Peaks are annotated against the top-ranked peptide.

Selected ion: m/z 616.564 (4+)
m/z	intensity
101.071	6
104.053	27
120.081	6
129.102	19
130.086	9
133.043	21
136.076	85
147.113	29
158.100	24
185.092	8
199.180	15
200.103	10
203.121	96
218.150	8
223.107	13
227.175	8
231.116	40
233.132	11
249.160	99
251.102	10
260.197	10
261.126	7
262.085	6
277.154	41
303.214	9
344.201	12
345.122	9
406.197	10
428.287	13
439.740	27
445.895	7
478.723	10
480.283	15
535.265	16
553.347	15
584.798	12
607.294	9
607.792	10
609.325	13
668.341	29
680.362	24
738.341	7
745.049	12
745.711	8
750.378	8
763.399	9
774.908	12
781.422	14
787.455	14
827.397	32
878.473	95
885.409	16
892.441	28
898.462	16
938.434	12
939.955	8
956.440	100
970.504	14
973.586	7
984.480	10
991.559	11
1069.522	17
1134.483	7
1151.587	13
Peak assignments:
- y1 +K, 147.113
- y2 +R, 303.214
- y6, 781.422
- y7 +P, 878.473
- y7++, 439.740
- y8 +L, 991.559
- y9 +C(cam), 1151.587
- y11++ +PS, 668.341
- y11+++, 445.895
- y16++, 939.955
- y19+++ +LIQ, 745.049
- b2 +MV, 231.116
- b3 +L, 344.201
- y1-H2O, 129.102
- y1-NH3, 130.086
- a2, 203.121
- int(PS), 185.092
- int(LI-CO), 199.180
- int(YS-CO), 223.107
- int(LI), 227.175
- int(YS), 251.102
- int(PY), 261.126
- int(PSC(cam)), 345.122
- Q immonium, 101.071
- M immonium, 104.053
- C(cam) immonium, 133.043
- Y immonium, 136.076
Putative peptide: MVLIQKDDANPSC(cam)LPYSIDRK [confident]
PTMs: carbamidomethylation on C13; Formula: C106H175N29O34S2; Matched intensity: 49%; Backbone bonds with an ion: 10 of 20; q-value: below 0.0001; Neutral mass: 2462.227 Da
Another precursor seems to contribute: YLEM(ox)AEGYIK [z=2] - y2 260.197, b2 277.154, b3 406.197, y4 480.283, y5 609.325, y6 680.362, y7 827.397, y8 956.440, y9 1069.522

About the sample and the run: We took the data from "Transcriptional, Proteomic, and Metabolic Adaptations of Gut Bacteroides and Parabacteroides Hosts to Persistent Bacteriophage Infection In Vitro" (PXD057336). Cleaved with trypsin. The peptide ions were fragmented by HCD; the mass spectrometer was Orbitrap Exploris 480.